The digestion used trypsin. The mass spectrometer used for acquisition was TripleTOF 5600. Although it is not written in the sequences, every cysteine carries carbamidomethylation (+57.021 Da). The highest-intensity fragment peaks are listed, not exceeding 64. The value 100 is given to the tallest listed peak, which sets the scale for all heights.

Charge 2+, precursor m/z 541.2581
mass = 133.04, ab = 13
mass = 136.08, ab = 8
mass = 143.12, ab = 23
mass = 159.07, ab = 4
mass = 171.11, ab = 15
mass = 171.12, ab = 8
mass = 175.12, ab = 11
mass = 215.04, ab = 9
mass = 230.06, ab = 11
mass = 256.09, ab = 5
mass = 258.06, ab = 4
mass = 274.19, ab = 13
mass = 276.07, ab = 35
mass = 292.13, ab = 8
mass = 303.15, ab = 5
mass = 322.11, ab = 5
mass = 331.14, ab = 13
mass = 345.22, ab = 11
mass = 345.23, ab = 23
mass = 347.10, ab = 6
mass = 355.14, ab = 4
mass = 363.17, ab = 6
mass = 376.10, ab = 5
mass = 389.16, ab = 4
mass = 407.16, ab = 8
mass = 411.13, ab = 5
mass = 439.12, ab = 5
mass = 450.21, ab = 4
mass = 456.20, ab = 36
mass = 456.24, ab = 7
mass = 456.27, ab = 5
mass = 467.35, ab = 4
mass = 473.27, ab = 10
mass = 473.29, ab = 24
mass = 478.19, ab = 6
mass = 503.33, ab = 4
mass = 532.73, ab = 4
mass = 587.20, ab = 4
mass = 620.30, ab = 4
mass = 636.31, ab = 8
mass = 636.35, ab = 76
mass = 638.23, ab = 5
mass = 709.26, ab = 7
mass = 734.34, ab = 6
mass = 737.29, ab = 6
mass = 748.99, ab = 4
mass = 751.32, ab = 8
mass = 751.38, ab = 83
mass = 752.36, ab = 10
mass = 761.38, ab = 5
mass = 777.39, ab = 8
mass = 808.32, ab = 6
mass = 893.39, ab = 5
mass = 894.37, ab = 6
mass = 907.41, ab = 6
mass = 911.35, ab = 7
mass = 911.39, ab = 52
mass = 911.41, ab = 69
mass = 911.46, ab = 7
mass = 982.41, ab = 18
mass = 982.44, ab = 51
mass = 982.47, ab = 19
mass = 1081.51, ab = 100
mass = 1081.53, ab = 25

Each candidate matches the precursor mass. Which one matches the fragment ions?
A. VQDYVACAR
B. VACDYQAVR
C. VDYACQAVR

Best fit: B
Totals of matched b and y ions: 3 for A, 14 for B and 8 for C.

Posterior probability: 99%
Peak labels: {"1081.51": "p", "751.38": "y6", "636.35": "y5", "911.41": "y7", "982.44": "y8", "456.20": "y7 2+", "276.07": "internal CD", "473.29": "y4", "143.12": "a2", "345.23": "y3", "171.11": "b2", "133.04": "immonium C(cam)", "331.14": "b3", "274.19": "y2", "175.12": "y1", "292.13": "internal YQ", "407.16": "internal DYQ", "136.08": "immonium Y", "734.34": "y6-NH3", "363.17": "internal YQA", "478.19": "internal DYQA", "808.32": "b7", "894.37": "y7-NH3", "347.10": "internal ACD", "907.41": "b8", "737.29": "b6", "893.39": "y7-H2O", "303.15": "a3", "439.12": "internal CDY", "456.27": "y4-NH3", "532.73": "p-NH3 2+"}